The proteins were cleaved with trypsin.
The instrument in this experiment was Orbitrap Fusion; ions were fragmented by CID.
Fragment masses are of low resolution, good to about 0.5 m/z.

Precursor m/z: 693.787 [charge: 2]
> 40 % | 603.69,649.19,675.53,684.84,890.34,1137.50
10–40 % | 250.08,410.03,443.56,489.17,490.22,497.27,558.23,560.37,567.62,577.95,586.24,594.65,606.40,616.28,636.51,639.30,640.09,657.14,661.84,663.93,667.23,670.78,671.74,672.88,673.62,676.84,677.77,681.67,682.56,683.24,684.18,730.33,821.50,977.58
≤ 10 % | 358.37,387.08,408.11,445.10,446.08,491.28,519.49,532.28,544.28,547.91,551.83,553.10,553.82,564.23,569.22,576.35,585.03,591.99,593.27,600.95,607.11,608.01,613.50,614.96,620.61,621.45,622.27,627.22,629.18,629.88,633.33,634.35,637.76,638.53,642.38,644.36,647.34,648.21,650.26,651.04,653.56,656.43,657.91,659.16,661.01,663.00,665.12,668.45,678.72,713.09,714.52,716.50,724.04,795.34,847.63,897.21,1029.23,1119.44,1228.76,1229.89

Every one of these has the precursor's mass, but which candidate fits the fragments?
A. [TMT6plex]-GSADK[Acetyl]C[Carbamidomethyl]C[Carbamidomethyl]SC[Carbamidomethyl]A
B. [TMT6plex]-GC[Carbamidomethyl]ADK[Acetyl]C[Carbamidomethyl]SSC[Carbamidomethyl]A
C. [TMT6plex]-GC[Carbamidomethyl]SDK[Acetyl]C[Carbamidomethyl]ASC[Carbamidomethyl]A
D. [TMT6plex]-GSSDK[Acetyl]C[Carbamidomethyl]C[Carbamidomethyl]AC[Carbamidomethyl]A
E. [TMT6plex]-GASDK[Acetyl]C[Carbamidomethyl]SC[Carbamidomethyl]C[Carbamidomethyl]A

E: [TMT6plex]-GASDK[Acetyl]C[Carbamidomethyl]SC[Carbamidomethyl]C[Carbamidomethyl]A.

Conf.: 0.99
Peaks accounted for: 250.08 y2 | 410.03 y3 | 497.27 y4 | 657.14 y5 | 1029.23 y8 | 358.37 b2 | 560.37 b4 | 730.33 b5 | 890.34 b6 | 977.58 b7 | 1137.50 b8 | 649.19 b9^2 | 1119.44 b8-H2O | 532.28 a4 | 684.84 precursor-H2O^2